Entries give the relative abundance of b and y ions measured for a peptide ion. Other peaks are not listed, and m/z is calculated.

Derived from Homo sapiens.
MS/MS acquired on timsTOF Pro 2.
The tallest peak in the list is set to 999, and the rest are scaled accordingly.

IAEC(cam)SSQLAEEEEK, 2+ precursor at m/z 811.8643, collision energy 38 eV
314.171	815	b_3
474.202	757	b_4
534.241	560	y_4
561.234	757	b_5
663.283	910	y_5
734.320	681	y_6
776.324	675	b_7
847.404	834	y_7
889.408	528	b_8
960.445	433	b_9
975.463	999	y_8
1062.495	649	y_9
1509.637	445	y_13

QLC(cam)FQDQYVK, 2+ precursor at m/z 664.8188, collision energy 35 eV
242.150	243	b_2
246.181	160	y_2
402.181	255	b_3
409.245	410	y_3
537.303	52	y_4
549.249	194	b_4
652.330	999	y_5
677.308	155	b_5
780.389	591	y_6
792.334	111	b_6
920.393	228	b_7
927.457	308	y_7
1087.488	391	y_8
1200.572	110	y_9

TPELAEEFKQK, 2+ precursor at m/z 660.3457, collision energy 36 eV
275.171	874	y_2
328.150	999	b_3
441.234	786	b_4
550.335	491	y_4
641.314	246	b_6
679.377	453	y_5
770.357	775	b_7
808.420	349	y_6
879.457	562	y_7
917.425	628	b_8
992.541	557	y_8

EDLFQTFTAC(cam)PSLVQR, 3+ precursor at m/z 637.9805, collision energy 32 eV
350.211	999	y_6²⁺
402.246	566	y_3
515.330	494	y_4
602.362	451	y_5
633.288	454	b_5
699.415	534	y_6
734.336	693	b_6
834.432	364	y_14²⁺
859.445	476	y_7
982.452	508	b_8
1053.489	173	b_9

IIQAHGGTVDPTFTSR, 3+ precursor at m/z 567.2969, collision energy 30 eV
227.175	503	b_2
354.687	565	y_6²⁺
355.234	410	b_3
363.199	297	y_3
412.201	284	y_7²⁺
426.271	578	b_4
496.762	325	b_10²⁺
510.267	697	y_4
563.330	323	b_5
611.315	741	y_5
620.352	188	b_6
637.810	325	y_12²⁺
673.328	336	y_13²⁺
677.373	318	b_7
708.367	999	y_6
737.358	470	y_14²⁺
763.386	186	b_15²⁺
778.421	330	b_8
793.900	243	y_15²⁺
823.394	465	y_7
877.489	284	b_9
922.463	142	y_8
992.516	583	b_10
1023.511	279	y_9
1137.553	80	y_11
1190.616	274	b_12